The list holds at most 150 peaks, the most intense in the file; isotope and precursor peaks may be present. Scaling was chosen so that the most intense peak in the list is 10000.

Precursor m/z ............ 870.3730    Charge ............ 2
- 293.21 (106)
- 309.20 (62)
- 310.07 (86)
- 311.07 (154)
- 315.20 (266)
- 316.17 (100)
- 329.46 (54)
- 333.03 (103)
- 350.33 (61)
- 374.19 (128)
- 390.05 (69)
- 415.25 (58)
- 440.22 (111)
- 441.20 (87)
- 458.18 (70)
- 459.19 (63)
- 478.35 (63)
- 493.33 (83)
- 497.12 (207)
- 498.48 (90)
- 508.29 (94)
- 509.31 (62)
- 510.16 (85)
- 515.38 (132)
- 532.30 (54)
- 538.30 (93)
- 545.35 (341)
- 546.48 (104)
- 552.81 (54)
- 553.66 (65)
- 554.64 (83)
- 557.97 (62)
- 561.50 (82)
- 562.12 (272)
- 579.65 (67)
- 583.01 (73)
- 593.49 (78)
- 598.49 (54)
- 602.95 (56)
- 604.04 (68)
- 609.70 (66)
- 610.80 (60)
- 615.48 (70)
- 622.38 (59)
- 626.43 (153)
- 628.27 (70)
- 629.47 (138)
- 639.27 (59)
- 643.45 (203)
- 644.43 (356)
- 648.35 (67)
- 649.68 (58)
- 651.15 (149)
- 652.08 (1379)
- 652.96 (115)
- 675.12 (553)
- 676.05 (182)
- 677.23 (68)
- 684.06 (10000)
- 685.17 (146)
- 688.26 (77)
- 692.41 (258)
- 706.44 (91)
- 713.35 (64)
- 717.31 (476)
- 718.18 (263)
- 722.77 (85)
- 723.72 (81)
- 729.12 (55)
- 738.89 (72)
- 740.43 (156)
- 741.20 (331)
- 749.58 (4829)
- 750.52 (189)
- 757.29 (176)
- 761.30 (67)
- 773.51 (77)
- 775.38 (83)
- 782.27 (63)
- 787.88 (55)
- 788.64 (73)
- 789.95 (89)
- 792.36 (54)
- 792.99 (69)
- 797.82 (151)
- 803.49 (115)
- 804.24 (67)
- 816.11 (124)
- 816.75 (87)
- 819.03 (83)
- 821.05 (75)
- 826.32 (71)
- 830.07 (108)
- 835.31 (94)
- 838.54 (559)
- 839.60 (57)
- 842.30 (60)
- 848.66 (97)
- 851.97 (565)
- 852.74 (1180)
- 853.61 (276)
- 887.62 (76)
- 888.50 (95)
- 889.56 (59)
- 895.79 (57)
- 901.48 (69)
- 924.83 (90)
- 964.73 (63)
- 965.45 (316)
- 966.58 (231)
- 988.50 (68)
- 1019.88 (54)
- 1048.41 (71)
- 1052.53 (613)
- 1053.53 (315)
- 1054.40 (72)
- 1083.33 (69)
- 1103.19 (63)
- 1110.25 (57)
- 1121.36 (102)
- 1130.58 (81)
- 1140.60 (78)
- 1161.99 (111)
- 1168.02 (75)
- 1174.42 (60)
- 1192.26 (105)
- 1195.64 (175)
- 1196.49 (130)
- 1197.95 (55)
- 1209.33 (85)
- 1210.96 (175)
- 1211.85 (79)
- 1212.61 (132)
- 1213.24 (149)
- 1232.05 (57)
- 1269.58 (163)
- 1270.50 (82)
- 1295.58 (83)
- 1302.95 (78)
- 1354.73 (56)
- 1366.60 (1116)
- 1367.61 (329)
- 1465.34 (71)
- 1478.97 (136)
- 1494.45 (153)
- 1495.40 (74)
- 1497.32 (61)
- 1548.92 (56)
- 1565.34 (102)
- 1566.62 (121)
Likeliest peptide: LEMPGC[Carbamidomethyl]SLC[Carbamidomethyl]M[Oxidation]GNQAR
ID confidence: 0.99
Mods: carbamidomethylation on C6, carbamidomethylation on C9 and oxidation on M10
Chemical formula: C67H114N22O24S4
Calculated monoisotopic mass: 1738.7259 Da
Precursor mass error: +3.2 ppm
Share of listed intensity explained: 50%
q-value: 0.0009
Neutral mass: 1738.731 Da
Order not fixed by the main ion series: L1-E2, P4-C6, L8-C9, G11-R15
Assignments: y12 2+ (684.06); y13 2+ (749.58); y12 or b12 (1366.60); y9 (1052.53); y5 (545.35); y8 (965.45); y9 isotope (1053.53); y6 (692.41); y8 isotope (966.58); y5 isotope (546.48)

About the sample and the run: Conditions of this sample: organism: Thraustochytrium sp; strain: ATCC 26185; material: cells; treatment: NaCl 0 g/L. Peptides were generated by digestion with trypsin. These are CID spectra. Expect fragment mass errors of up to 0.5 m/z.